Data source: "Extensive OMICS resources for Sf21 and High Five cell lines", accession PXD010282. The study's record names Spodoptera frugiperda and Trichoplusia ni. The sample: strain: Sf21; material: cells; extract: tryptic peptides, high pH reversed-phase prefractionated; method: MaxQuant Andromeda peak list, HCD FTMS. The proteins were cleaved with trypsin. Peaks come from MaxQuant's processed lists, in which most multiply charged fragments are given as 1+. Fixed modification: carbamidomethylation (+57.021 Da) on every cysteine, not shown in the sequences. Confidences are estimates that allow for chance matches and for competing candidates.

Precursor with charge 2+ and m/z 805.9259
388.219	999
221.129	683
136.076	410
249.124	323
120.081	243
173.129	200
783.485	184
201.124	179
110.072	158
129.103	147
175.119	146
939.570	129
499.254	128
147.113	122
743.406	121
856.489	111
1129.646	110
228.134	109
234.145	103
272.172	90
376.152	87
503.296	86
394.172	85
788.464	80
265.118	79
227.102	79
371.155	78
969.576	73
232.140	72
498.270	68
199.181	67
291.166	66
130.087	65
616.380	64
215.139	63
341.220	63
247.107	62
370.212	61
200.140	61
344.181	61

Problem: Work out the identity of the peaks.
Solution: 147.113 is y1 | 234.145 is y2 | 291.166 is y3 | 388.219 is y4 | 743.406 is y7 | 856.489 is y8 | 969.576 is y9 | 249.124 is b2 | 129.103 is y1-H2O | 130.087 is y1-NH3 | 370.212 is y4-H2O | 498.270 is y5-H2O | 499.254 is y5-NH3 | 221.129 is a2 | 200.140 is int(LN-CO) | 228.134 is int(LN) | 247.107 is int(YT-H2O) | 265.118 is int(YT) | 341.220 is int(LLN) | 344.181 is int(TEL) | 120.081 is imm F | 136.076 is imm Y

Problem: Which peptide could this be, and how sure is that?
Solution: TFYTELLNLQPGSK, high, 99%

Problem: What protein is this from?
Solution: SFRICE_031107 (SFRICE_031107, A0A2H1WJY0, Spodoptera frugiperda), residues 170 to 183; the same sequence is also encoded elsewhere (other genes: 1).

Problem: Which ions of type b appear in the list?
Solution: b2.

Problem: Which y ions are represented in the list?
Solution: y1, y2, y3, y4, y7, y8 and y9.